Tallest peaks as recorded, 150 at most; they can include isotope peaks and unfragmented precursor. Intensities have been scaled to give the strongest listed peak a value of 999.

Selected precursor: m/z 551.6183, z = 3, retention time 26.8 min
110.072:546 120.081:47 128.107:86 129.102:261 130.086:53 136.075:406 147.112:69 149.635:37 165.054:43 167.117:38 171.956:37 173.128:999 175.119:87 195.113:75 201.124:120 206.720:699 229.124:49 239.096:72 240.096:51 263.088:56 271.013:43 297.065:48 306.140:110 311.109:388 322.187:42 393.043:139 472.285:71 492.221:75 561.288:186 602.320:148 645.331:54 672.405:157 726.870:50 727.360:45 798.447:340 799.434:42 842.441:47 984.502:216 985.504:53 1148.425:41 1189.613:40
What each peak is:
175.119	y1
602.320	y5
798.447	y7
984.502	y9
561.288	y10^2
645.331	y12^2
726.870	y13^2
201.124	b2
173.128	a2
492.221	internal-PAHGE
110.072	H immonium
136.075	Y immonium
985.504	y9 isotope
Match: SIYPAHGEPVLENAR (99%)
Mods: none
Chemical formula: C73H113N21O23
Matched intensity: 53%
Backbone bonds with an ion: 7 of 14
Protein: Glyoxalase II family member (PF0038, Q8U4P2)
Residues: 168-182
Protein's organism: Pyrococcus furiosus
Order not fixed by the main ion series: S1-I2, P4-A5, G7-E8, P9-V10, L11-A14

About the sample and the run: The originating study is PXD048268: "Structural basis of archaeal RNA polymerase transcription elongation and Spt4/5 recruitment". This one is from Pyrococcus furiosus. Experimental condition: strain: HisOnly; material: His-tag affinity eluate from cell lysate; genotype: plasmid expressing 6xHis-tag only; treatment: pulldown bait: His-tag only (control); time: 12 hours growth; medium: half-strength SME with yeast extract, peptone, pyruvate; setting: 95 °C, anaerobic. The protease here was trypsin. Acquisition was done on Q Exactive HF.